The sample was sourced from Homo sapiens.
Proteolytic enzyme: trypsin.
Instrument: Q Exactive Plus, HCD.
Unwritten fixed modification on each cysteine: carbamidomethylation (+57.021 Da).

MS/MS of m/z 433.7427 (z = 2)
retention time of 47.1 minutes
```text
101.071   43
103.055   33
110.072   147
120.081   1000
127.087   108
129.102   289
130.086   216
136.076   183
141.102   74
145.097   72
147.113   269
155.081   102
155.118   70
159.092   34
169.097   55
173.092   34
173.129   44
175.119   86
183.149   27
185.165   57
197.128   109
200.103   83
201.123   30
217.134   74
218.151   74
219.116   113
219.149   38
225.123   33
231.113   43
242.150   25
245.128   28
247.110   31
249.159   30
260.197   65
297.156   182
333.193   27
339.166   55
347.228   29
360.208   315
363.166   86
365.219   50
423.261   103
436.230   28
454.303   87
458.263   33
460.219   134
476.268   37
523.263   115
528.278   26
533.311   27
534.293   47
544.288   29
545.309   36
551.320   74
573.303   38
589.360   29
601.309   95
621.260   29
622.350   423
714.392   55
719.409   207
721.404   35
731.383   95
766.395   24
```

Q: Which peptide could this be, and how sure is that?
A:
  FPAQYLK 99%

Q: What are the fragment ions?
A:
- 147.113: y(1)+
- 260.197: y(2)+
- 423.261: y(3)+
- 551.320: y(4)+
- 622.350: y(5)+
- 719.409: y(6)+
- 360.208: y(6)++
- 245.128: b(2)+
- 129.102: y(1)-H2O+
- 130.086: y(1)-NH3+
- 533.311: y(4)-H2O+
- 534.293: y(4)-NH3+
- 217.134: a(2)+
- 141.102: PA-CO internal
- 169.097: PA internal
- 200.103: AQ internal
- 297.156: PAQ internal
- 363.166: AQY internal
- 460.219: PAQY internal
- 573.303: PAQYL internal
- 101.071: imm. Q
- 120.081: imm. F
- 136.076: imm. Y

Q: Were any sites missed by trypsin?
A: Missed sites: 0.